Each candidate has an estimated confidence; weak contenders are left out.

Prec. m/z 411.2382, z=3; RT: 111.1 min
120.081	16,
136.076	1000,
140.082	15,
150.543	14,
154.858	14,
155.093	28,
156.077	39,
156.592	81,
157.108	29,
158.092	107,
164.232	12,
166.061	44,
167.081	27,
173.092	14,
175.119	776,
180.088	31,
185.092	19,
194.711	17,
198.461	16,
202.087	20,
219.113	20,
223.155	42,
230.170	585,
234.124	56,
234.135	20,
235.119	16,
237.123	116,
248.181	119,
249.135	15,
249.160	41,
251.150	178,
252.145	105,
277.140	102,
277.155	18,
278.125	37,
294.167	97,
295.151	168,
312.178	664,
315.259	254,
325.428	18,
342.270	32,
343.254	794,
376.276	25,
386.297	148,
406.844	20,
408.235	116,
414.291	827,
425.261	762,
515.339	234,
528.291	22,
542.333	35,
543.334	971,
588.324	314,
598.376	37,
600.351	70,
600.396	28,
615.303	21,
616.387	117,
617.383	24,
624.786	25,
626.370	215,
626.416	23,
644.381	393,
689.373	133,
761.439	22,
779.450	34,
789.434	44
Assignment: (tmt)-LAETYLHR, probability 99%
Modifications: a TMT 6/10/11-plex tag on the N-terminus
Elemental formula: C53[13C]4H91N14[15N]O15
Precursor error: +0.3 ppm
Matched intensity: 87%
Bond coverage: 7 of 7
Protein: Probable ATP-dependent RNA helicase DDX6 (DDX6, P26196)
Protein positions: 414-421
Taxon: Homo sapiens
Measured neutral mass: 1230.693 Da
Assignments:
136.076  immonium Y
156.592  y2++
157.108  y1-H2O
158.092  y1-NH3
175.119  y1
223.155  internal-LH-CO
230.170  tag ion
249.160  internal-YL-CO
251.150  internal-LH
277.155  internal-YL
294.167  y2-H2O
295.151  y2-NH3
312.178  y2
315.259  a1
343.254  b1
386.297  a2
408.235  y3-NH3
414.291  b2
425.261  y3
515.339  a3
543.334  b3
588.324  y4
616.387  a4
626.370  b4-H2O
644.381  b4
689.373  y5
789.434  b5-H2O

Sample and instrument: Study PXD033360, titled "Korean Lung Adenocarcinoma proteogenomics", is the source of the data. Derived from Homo sapiens. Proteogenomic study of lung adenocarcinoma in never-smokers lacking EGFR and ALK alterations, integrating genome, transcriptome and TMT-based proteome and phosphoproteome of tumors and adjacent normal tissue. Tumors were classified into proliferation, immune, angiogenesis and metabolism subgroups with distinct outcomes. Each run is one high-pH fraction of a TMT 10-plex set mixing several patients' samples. The sample: material: lung tissue; clinical group: never-smoker lung adenocarcinoma without EGFR or ALK alteration; extract: tryptic peptides, high-pH reversed-phase fraction, global proteome; fraction: 24. The proteins were cleaved with trypsin. Which instrument and fragmentation? Q Exactive and HCD.